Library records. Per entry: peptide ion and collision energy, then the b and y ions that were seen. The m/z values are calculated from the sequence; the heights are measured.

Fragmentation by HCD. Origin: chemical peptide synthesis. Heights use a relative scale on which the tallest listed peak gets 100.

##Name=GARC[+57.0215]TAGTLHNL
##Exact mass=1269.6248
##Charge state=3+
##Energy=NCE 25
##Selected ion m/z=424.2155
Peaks
654.357 / 100 [y6],
546.245 / 34 [b5],
383.204 / 25 [y3],
496.288 / 25 [y4],
617.282 / 21 [b6],
273.626 / 18 [b5++],
309.145 / 17 [b6++],
597.336 / 14 [y5],
725.394 / 13 [y7],
132.102 / 12 [y1],
570.272 / 10 [b11++],
674.304 / 10 [b7],
445.198 / 9 [b4],
299.171 / 6 [y5++],
285.167 / 5 [b3],
327.682 / 5 [y6++],
571.790 / 5 [y10++],
129.066 / 4 [b2],
246.145 / 4 [y2],
337.656 / 2 [b7++],
775.352 / 2 [b8]

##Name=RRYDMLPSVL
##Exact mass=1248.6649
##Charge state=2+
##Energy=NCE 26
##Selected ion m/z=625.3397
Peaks
591.300 / 100 [b4],
415.255 / 92 [y4],
559.792 / 90 [b9++],
510.258 / 57 [b8++],
418.216 / 37 [b6++],
835.424 / 32 [b6],
659.380 / 21 [y6],
466.742 / 13 [b7++],
722.340 / 11 [b5],
231.170 / 9 [y2],
361.674 / 9 [b5++],
132.102 / 8 [y1]

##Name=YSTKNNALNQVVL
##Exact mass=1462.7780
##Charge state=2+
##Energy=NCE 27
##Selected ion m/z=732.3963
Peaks
567.781 / 100 [b10++],
617.315 / 39 [b11++],
231.170 / 29 [y2],
892.452 / 20 [b8],
1134.554 / 17 [b10],
503.751 / 16 [b9++],
1233.622 / 16 [b11],
1006.495 / 13 [b9],
779.368 / 11 [b7],
251.103 / 6 [b2],
666.849 / 6 [b12++],
594.288 / 4 [b5],
708.331 / 4 [b6],
458.297 / 3 [y4],
132.102 / 2 [y1],
330.239 / 2 [y3],
390.188 / 2 [b7++],
446.730 / 2 [b8++],
480.245 / 2 [b4],
572.340 / 2 [y5],
1213.690 / 1 [y11]

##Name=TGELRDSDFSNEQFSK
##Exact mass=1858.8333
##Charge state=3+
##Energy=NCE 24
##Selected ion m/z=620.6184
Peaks
839.389 / 100 [y7],
874.390 / 90 [b8],
752.357 / 81 [y6],
851.389 / 75 [y14++],
879.900 / 71 [y15++],
786.868 / 52 [y13++],
437.699 / 48 [b8++],
638.314 / 42 [y5],
159.076 / 35 [b2],
1021.458 / 34 [b9],
234.145 / 27 [y2],
509.272 / 27 [y4],
511.233 / 27 [b9++],
381.213 / 24 [y3],
554.749 / 23 [b10++],
493.733 / 22 [y8++],
676.292 / 21 [b12++],
420.198 / 20 [y7++],
288.119 / 18 [b3],
986.458 / 18 [y8],
730.326 / 16 [y12++],
1108.491 / 14 [b10],
147.113 / 12 [y1],
376.682 / 12 [y6++],
611.770 / 10 [b11++],
740.321 / 9 [b13++],
813.855 / 8 [b14++],
759.363 / 7 [b7],
857.371 / 7 [b15++],
380.185 / 4 [b7++],
557.304 / 4 [b5],
672.331 / 4 [b6],
1101.485 / 4 [y9],
336.669 / 3 [b6++],
401.203 / 3 [b4],
1222.533 / 3 [b11],
279.156 / 2 [b5++],
594.762 / 2 [y10++],
1351.576 / 2 [b12],
319.661 / 1 [y5++],
551.246 / 1 [y9++],
1303.544 / 1 [y11]

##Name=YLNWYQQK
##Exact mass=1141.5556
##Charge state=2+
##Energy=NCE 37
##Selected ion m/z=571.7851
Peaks
566.293 / 100 [y4],
866.416 / 71 [y6],
277.155 / 63 [b2],
275.171 / 50 [y2],
752.373 / 47 [y5],
403.230 / 37 [y3],
147.113 / 28 [y1],
391.198 / 24 [b3],
979.500 / 16 [y7],
577.277 / 6 [b4]

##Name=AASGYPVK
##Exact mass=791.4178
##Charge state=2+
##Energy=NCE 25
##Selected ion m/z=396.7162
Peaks
650.351 / 100 [y6],
143.081 / 30 [b2],
343.234 / 27 [y3],
147.113 / 18 [y1],
563.319 / 17 [y5],
721.388 / 17 [y7],
361.198 / 4 [y7++],
506.297 / 4 [y4],
325.679 / 3 [y6++]

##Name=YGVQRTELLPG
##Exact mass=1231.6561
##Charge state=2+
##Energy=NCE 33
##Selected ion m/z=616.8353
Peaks
173.092 / 100 [y2],
1060.579 / 31 [b9],
947.495 / 20 [b8],
834.410 / 13 [b7],
417.709 / 4 [b7++],
286.176 / 3 [y3],
221.092 / 2 [b2],
474.251 / 2 [b8++],
604.320 / 1 [b5],
785.452 / 1 [y7]

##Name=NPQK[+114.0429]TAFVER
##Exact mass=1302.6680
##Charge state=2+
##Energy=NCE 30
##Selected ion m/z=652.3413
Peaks
595.320 / 100 [y9++],
722.383 / 46 [y6],
964.521 / 27 [y7],
621.336 / 17 [y5],
1092.580 / 12 [y8],
546.793 / 11 [y8++],
340.162 / 9 [b3],
550.298 / 9 [y4],
175.119 / 8 [y1],
403.230 / 8 [y3],
304.162 / 7 [y2],
212.103 / 5 [b2],
582.299 / 5 [b4],
683.347 / 3 [b5],
1129.564 / 2 [b9]

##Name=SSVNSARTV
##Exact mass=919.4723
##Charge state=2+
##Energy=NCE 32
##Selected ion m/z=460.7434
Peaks
647.347 / 100 [y6],
533.304 / 38 [y5],
746.416 / 27 [y7],
175.071 / 18 [b2],
446.272 / 17 [y4],
375.235 / 4 [y3],
219.134 / 3 [y2],
833.448 / 3 [y8],
118.086 / 2 [y1]

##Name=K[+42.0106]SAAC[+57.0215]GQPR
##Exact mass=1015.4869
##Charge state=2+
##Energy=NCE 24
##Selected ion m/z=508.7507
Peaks
759.357 / 100 [y7],
272.172 / 64 [y2],
617.282 / 62 [y5],
688.320 / 58 [y6],
258.145 / 49 [b2],
846.389 / 44 [y8],
329.182 / 41 [b3],
457.252 / 31 [y4],
745.330 / 27 [b7],
400.219 / 25 [b4],
560.250 / 9 [b5],
175.119 / 3 [y1]

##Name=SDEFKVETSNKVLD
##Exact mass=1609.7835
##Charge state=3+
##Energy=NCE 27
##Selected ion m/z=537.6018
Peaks
203.066 / 100 [b2],
134.045 / 79 [y1],
704.870 / 78 [y12++],
640.348 / 54 [y11++],
762.383 / 35 [y13++],
247.129 / 33 [y2],
675.367 / 29 [y6],
682.838 / 27 [b12++],
332.109 / 23 [b3],
776.415 / 19 [y7],
588.335 / 17 [y5],
905.457 / 16 [y8],
566.814 / 15 [y10++],
706.341 / 13 [b6],
739.380 / 12 [b13++],
835.383 / 12 [b7],
1004.526 / 11 [y9],
418.195 / 10 [b7++],
474.292 / 9 [y4],
468.719 / 6 [b8++],
479.177 / 6 [b4],
388.711 / 5 [y7++]

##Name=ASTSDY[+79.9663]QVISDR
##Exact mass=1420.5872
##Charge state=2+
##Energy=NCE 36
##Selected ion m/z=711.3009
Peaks
377.178 / 100 [y3],
490.262 / 82 [y4],
175.119 / 50 [y1],
589.330 / 49 [y5],
1162.478 / 45 [y9],
960.419 / 38 [y7],
1075.446 / 38 [y8],
717.389 / 32 [y6],
290.146 / 12 [y2],
159.076 / 9 [b2],
1263.525 / 8 [y10],
581.742 / 3 [y9++]

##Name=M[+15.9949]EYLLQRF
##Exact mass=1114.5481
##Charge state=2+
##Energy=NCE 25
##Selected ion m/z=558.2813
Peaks
839.477 / 100 [y6],
563.330 / 74 [y4],
676.414 / 74 [y5],
277.085 / 49 [b2],
440.149 / 49 [b3],
450.246 / 35 [y3],
166.086 / 25 [y1],
475.742 / 23 [b7++],
322.187 / 18 [y2],
968.520 / 18 [y7],
553.233 / 14 [b4],
666.317 / 7 [b5],
950.476 / 5 [b7]